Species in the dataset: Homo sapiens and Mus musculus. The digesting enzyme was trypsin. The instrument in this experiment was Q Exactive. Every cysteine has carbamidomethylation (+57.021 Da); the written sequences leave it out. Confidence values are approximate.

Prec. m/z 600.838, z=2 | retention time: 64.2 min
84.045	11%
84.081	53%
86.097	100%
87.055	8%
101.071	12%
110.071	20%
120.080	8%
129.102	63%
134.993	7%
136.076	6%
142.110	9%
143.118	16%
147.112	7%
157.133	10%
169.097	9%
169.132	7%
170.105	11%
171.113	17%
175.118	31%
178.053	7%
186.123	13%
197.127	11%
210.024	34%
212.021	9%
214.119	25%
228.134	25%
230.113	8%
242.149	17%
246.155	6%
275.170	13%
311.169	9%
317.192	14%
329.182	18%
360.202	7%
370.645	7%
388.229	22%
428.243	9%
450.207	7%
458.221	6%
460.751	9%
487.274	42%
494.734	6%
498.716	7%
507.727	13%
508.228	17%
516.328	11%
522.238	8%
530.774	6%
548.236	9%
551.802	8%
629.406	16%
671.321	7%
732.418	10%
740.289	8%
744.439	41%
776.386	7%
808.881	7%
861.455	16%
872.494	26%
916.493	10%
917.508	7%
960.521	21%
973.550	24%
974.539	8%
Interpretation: GGLTQDLKAAAR
Estimated probability: 99%
PTMs: none; Molecular formula: C50H89N17O17; Monoisotopic mass: 1199.6622 Da; Intensity explained: 50%; Backbone bonds with an ion: 9 of 11; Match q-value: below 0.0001; Species: Homo sapiens; Precursor neutral mass: 1199.661 Da
Ion assignments: immonium L/I at 86.10; immonium K-NH3 at 84.08; y9²⁺ at 487.27; y7 at 744.44; y1 at 175.12; y8 at 872.49; int(AAA) at 214.12; b3 at 228.13; y9 at 973.55; y4 at 388.23; b4 at 329.18; y6 at 629.41; y3 at 317.19; immonium Q at 101.07; immonium Q-NH3 at 84.05; y5 at 516.33; y8-NH3²⁺ at 428.24; b4-H2O at 311.17; a2 at 87.06; int(LTQD) at 458.22; y2 at 246.16